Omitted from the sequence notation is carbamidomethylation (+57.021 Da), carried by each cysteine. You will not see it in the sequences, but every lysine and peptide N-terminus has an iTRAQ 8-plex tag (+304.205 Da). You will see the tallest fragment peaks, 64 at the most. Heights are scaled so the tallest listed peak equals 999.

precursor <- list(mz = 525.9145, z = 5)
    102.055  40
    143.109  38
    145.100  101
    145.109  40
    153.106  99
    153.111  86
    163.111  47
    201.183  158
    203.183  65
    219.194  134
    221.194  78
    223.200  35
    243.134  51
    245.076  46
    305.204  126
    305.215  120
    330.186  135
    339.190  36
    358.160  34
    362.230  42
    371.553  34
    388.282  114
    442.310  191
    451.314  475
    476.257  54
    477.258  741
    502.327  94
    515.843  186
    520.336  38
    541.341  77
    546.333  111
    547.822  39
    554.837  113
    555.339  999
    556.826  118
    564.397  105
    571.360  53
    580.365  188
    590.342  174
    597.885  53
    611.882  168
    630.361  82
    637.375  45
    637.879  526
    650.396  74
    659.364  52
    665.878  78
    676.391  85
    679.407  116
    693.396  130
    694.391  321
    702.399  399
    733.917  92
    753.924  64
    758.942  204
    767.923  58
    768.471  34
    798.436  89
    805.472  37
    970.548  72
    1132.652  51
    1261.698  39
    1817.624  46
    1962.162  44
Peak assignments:
m/z 451.31: y1 +K
m/z 442.31: y2^2 +K
m/z 515.84: y3^2 +F
m/z 580.37: y4^2 +E
m/z 637.88: y5^2 +D
m/z 702.40: y6^2 +E
m/z 758.94: y7^2 +L
m/z 650.40: y8^3 +K
m/z 679.41: y9^3 +S
m/z 1132.65: y11^2 +DI
m/z 362.23: b1 +G
m/z 477.26: b2 +D
m/z 590.34: b3 +I
m/z 555.34: b5^2 +SK
m/z 611.88: b6^2 +L
m/z 733.92: b8^2 +ED
m/z 798.44: b9^2 +E
m/z 571.36: y4-H2O^2
m/z 693.40: y6-H2O^2
m/z 659.36: b4-H2O
m/z 546.33: b5-H2O^2
m/z 243.13: int. LE
m/z 245.08: int. ED
m/z 358.16: int. LED
m/z 502.33: int. SK-H2O
m/z 520.34: int. SK
m/z 102.06: E immonium
m/z 305.22: cleaved tag
Sequences that fit:
#1 GDISKLEDEFKK | secure, 99%
Formula: C90[13C]28H197N27[15N]4O34
Calculated monoisotopic mass: 2624.5460 Da
Mass error: -3.8 ppm
Matched intensity: 65%
Bonds covered: 11 of 11
Observed mass: 2624.536 Da

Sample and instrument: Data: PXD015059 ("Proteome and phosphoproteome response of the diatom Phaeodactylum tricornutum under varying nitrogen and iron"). The sample was prepared from Phaeodactylum tricornutum. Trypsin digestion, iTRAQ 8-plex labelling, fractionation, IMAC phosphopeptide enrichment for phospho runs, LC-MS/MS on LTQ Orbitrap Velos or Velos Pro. Sample details: material: cells; fraction: fraction 2. Note that the instrument was LTQ Orbitrap Velos.